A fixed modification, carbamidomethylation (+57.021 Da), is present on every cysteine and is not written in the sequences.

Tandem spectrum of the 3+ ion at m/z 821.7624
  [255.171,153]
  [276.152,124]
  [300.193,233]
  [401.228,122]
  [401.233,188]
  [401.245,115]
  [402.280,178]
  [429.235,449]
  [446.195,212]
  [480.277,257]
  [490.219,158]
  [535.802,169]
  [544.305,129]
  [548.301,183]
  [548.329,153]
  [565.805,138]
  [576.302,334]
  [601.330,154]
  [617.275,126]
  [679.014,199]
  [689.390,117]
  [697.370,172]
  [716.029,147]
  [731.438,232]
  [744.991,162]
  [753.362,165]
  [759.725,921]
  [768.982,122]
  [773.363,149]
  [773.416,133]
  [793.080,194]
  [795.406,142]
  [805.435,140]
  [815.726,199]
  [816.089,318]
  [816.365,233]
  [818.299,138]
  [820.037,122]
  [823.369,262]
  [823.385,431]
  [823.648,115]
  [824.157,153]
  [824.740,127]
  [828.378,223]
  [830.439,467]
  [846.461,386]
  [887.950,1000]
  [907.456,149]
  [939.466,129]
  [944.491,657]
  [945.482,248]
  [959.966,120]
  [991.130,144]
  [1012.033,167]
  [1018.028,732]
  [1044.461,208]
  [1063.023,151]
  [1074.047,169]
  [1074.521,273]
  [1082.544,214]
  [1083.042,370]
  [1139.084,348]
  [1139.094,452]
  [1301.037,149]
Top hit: SVIEFLN[+0.9840]NKSENQIDSLEVRK
How sure: 0.90
Alternative assignments: SVIEFLNN[+0.9840]KSENQIDSLEVRK (confidence 0.05)
Modified residues: deamidation on N7
Chemical formula: C106H175N29O38
Monoisotopic mass: 2462.2653 Da
Explained intensity: 52%
Precursor neutral mass: 2462.265 Da
Labelled peaks (top candidate): 402.280 (y3 +VRK), 731.438 (y6 +SLE), 846.461 (y7 +D), 480.277 (y8++ +I), 544.305 (y9++ +Q), 601.330 (y10++ +N), 773.416 (y13++ +KSE), 830.439 (y14++ +N), 887.950 (y15++ +N[+0.9840]), 944.491 (y16++ +L), 1018.028 (y17++ +F), 1082.544 (y18++ +E), 1139.094 (y19++ +I), 759.725 (y19+++), 300.193 (b3 +SVI), 429.235 (b4 +E), 576.302 (b5 +F), 689.390 (b6 +L), 535.802 (y9-NH3++), 1074.047 (y18-NH3++), 816.089 (p-NH3+++), 1083.042 (y18++ M+1)

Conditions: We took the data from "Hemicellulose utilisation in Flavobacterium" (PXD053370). Sampled organism(s): Flavobacterium sp. F52. The proteins had been digested by trypsin. Data were collected on Orbitrap Fusion.